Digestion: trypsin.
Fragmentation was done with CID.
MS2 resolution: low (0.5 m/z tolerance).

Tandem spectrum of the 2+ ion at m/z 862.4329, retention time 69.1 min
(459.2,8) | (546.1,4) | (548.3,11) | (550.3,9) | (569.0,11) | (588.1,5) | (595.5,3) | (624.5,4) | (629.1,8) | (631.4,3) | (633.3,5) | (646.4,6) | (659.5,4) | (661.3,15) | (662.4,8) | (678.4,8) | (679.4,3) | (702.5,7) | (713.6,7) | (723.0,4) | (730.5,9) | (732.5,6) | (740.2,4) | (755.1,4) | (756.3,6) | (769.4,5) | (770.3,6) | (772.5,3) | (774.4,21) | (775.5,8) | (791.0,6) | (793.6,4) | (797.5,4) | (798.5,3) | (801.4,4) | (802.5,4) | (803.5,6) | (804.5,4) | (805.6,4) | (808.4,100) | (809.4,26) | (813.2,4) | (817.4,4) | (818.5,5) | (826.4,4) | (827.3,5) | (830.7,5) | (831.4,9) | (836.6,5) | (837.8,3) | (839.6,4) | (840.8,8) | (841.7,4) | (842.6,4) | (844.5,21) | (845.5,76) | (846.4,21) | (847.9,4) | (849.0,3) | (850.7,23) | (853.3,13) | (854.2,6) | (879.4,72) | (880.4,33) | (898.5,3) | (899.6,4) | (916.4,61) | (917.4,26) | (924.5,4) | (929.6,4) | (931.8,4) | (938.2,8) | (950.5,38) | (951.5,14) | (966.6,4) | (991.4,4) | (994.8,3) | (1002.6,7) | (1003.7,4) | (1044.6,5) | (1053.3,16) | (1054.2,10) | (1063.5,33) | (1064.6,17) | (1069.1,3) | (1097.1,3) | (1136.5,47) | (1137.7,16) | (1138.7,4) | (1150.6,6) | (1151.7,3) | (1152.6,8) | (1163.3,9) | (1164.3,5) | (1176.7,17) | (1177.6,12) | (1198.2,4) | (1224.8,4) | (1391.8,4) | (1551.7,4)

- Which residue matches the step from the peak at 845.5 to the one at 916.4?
  The spacing of 70.9 matches alanine (A), whose residue mass is 71.0.

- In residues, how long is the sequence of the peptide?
  Residue count: 16.

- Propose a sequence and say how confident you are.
  DADFVIIAAPTNYDAK (confidence 99%)

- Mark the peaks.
  808.4 y(7), 879.4 y(8), 950.5 y(9), 1063.5 y(10), 1176.7 y(11), 769.4 y(14)++, 548.3 b(5), 661.3 b(6), 774.4 b(7), 845.5 b(8), 916.4 b(9), 1391.8 b(13), 898.5 b(9)-H2O, 633.3 a(6), 817.4 a(8), 853.3 parent-H2O++, 662.4 b(6) iso1, 775.5 b(7) iso1, 809.4 y(7) iso1, 846.4 b(8) iso1, 880.4 y(8) iso1, 917.4 b(9) iso1, 951.5 y(9) iso1, 1064.6 y(10) iso1, 1177.6 y(11) iso1